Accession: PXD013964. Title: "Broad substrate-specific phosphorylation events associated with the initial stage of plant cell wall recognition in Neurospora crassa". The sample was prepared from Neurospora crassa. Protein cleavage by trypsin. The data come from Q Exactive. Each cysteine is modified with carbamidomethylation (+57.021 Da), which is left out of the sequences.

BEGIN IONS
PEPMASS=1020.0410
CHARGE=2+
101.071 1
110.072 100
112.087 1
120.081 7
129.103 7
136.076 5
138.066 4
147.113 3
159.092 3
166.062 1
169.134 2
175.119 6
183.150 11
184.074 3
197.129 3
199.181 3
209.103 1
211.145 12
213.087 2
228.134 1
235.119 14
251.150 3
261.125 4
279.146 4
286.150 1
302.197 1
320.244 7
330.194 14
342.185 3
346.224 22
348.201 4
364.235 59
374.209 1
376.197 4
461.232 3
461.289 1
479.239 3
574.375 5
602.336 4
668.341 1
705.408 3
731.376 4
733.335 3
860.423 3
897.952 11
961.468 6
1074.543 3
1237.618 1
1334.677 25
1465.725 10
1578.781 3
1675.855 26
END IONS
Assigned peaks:
- 175.119: y(1)
- 602.336: y(4)
- 731.376: y(5)
- 860.423: y(6)
- 961.468: y(7)
- 1074.543: y(8)
- 1237.618: y(9)
- 1334.677: y(10)
- 1465.725: y(11)
- 1578.781: y(12)
- 1675.855: y(13)
- 364.235: b(3)
- 461.289: b(4)
- 574.375: b(5)
- 705.408: b(6)
- 286.150: y(2)-NH3
- 897.952: y(14)-H2O++
- 346.224: b(3)-H2O
- 199.181: a(2)
- 183.150: internal-PI-CO
- 211.145: internal-PI
- 235.119: internal-HP
- 251.150: internal-LH
- 261.125: internal-PY
- 342.185: internal-PIM
- 348.201: internal-LHP
- 374.209: internal-PYI
- 479.239: internal-HPIM
- 733.335: internal-PYITEE
- 101.071: immonium Q
- 110.072: immonium H
- 112.087: immonium R-NH3
- 136.076: immonium Y
- 159.092: immonium W
Putative peptide: LLHPIMPYITEELWQR
ID confidence: very high
Modifications: none; Calculated monoisotopic mass: 2038.0710 Da; Explained intensity: 85%; Cleavages seen: 11 of 15; Protein's organism: Neurospora crassa; Measured neutral mass: 2038.067 Da